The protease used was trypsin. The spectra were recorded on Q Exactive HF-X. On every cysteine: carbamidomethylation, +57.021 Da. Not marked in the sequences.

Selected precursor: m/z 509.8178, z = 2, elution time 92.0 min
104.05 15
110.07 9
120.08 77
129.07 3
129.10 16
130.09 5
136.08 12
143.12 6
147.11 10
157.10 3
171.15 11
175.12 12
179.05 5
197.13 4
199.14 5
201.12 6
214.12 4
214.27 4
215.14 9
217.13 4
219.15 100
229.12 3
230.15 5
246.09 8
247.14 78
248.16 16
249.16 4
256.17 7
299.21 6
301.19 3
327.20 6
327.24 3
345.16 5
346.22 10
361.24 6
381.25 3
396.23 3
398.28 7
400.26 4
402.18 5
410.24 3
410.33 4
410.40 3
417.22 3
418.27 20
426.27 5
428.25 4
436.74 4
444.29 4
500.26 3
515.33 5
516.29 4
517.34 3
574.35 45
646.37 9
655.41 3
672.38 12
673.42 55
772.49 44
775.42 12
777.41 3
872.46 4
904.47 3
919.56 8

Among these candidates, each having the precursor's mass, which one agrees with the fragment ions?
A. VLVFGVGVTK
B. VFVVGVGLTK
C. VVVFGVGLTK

B fits best.

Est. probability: 99%
Matched peaks: Imm-F (120.08), y1-H2O (129.10), y1-NH3 (130.09), y1 (147.11), internal-VG (157.10), internal-VV-CO (171.15), internal-LT-H2O (197.13), internal-VV (199.14), internal-GVG (214.12), internal-LT (215.14), a2 (219.15), y2-H2O (230.15), b2 (247.14), y2 (248.16), internal-VVG (256.17), internal-GVGL (327.20), b3 (346.22), y3 (361.24), y4-H2O (400.26), y4 (418.27), y5 (517.34), y6 (574.35), y7-H2O (655.41), y7 (673.42), y8 (772.49), y9 (919.56)